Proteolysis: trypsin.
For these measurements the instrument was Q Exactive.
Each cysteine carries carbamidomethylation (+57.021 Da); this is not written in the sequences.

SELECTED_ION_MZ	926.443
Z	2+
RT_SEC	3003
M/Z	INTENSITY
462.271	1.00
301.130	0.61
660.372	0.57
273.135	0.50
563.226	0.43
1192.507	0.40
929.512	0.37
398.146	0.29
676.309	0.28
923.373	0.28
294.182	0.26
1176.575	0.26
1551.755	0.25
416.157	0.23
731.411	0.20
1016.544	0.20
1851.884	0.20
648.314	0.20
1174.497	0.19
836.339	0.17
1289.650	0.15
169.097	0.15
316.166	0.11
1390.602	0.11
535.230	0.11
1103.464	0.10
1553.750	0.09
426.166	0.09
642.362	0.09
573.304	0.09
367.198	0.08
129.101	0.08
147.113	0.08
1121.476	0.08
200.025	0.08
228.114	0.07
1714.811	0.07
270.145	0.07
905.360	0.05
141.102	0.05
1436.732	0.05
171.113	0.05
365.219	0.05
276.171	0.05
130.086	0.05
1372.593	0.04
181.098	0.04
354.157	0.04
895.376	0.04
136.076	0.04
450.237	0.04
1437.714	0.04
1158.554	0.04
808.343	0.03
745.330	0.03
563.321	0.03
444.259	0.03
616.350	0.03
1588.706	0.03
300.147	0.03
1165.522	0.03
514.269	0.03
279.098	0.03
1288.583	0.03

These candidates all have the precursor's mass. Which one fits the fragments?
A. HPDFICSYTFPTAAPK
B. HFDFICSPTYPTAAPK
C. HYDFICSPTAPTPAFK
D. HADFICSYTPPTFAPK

HYDFICSPTAPTPAFK (C).

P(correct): 99%
Assigned peaks:
y1-H2O	129.101
y1-NH3	130.086
immonium Y	136.076
internal AP-CO	141.102
y1	147.113
internal AP	169.097
internal PTA	270.145
a2	273.135
y2-H2O	276.171
internal YD	279.098
y2	294.182
b2	301.130
internal PAF	316.166
y3	365.219
internal PTAP	367.198
b3-H2O	398.146
b3	416.157
internal YDF	426.166
y4-H2O	444.259
y4	462.271
internal PTPAF	514.269
a4	535.230
b4	563.226
y5	563.321
y6-H2O	642.362
a5	648.314
y6	660.372
b5	676.309
y7	731.411
a6	808.343
b6	836.339
a7	895.376
b7-H2O	905.360
b7	923.373
y9	929.512
y10	1016.544
b9-H2O	1103.464
b9	1121.476
y11-H2O	1158.554
b10-H2O	1174.497
y11	1176.575
b10	1192.507
y12	1289.650
b12-H2O	1372.593
b12	1390.602
y13	1436.732
y14	1551.755
y15	1714.811
prec	1851.884